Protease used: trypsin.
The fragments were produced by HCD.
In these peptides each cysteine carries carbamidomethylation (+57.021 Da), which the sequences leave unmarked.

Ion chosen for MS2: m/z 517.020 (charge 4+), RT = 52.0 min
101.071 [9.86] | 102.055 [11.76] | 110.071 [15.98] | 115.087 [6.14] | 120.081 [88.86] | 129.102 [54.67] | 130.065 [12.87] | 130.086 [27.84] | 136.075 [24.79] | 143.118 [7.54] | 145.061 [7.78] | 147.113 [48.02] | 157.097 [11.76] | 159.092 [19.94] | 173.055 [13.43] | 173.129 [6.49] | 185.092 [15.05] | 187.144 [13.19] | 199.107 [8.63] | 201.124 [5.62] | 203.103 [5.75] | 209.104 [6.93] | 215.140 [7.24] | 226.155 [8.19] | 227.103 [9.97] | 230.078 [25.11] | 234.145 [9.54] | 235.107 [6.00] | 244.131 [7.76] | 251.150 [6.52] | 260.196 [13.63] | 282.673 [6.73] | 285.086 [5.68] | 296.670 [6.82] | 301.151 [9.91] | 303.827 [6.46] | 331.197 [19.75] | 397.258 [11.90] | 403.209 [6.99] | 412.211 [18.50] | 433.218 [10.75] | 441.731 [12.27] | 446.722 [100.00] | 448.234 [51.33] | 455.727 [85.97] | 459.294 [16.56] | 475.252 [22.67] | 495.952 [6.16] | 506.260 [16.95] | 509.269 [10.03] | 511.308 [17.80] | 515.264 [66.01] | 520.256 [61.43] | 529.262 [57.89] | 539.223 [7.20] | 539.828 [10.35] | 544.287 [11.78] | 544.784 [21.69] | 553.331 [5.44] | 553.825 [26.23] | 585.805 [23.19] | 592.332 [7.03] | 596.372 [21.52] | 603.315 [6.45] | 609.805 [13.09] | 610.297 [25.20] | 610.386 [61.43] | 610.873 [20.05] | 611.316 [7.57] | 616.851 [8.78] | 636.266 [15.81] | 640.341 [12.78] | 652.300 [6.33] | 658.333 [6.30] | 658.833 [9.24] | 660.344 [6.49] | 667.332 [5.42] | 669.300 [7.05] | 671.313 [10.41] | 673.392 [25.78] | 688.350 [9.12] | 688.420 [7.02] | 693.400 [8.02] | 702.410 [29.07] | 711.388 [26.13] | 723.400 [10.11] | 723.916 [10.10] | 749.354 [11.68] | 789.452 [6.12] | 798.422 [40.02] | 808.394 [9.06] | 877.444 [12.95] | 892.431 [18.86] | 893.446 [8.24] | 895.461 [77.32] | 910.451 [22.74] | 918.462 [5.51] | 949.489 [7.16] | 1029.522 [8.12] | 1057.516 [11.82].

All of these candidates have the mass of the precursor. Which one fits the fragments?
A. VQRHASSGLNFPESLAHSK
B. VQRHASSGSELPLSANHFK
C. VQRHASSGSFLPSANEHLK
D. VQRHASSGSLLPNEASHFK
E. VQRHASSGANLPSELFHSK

The answer is C. Matches (b and y ions) = 6 for A, 7 for B, 15 for C, 6 for D and 6 for E.

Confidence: confident, 99%
Matched peaks: {"Q immonium": 101.07, "E immonium": 102.06, "H immonium": 110.07, "F immonium": 120.08, "y1-H2O+": 129.10, "y1-NH3+": 130.09, "int. SG": 145.06, "y1+": 147.11, "int. PS-CO": 157.10, "int. PS": 185.09, "int. HA": 209.10, "int. SF": 235.11, "int. HL": 251.15, "y2+": 260.20, "b5++": 296.67, "y3+": 397.26, "b8-H2O++": 403.21, "b8++": 412.21, "b9-H2O++": 446.72, "y8++": 448.23, "b9++": 455.73, "y4-NH3+": 509.27, "b10-H2O++": 520.26, "b10++": 529.26, "b11++": 585.81, "b5+": 592.33, "y5+": 640.34, "y6+": 711.39, "y8-H2O+": 877.44, "b9-H2O+": 892.43, "y8+": 895.46, "b9+": 910.45, "a10+": 1029.52, "b10+": 1057.52}